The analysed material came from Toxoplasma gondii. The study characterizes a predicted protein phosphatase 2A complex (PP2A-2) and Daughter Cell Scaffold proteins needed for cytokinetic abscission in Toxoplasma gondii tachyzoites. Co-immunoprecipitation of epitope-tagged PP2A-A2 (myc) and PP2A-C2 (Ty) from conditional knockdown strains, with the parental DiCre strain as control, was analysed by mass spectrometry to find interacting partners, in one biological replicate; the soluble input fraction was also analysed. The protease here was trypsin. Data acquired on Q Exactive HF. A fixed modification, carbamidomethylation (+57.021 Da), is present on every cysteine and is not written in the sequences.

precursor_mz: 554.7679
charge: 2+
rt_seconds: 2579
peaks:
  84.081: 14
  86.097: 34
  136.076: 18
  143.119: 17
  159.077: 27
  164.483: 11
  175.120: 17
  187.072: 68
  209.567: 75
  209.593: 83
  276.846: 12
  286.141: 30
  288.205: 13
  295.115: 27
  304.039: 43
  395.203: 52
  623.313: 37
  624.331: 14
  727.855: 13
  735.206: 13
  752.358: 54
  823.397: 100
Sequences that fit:
- DAVAELDGYR: very high
Modifications: none
Formula: C47H73N13O18
Monoisotopic mass: 1107.5197 Da
Mass error: +1.4 ppm
Backbone bonds with an ion: 6 of 9
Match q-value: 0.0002
Protein match: RNA recognition motif-containing protein (TGME49_211420, S8GS44)
Location: 63-72
Protein's organism: Toxoplasma gondii
Order not fixed by the main ion series: D1-A2, L6-D7, G8-Y9
Matched peaks:
  86.10 imm. L/I
  136.08 imm. Y
  159.08 a2
  175.12 y1
  187.07 b2
  286.14 b3
  395.20 y3
  623.31 y5
  752.36 y6
  823.40 y7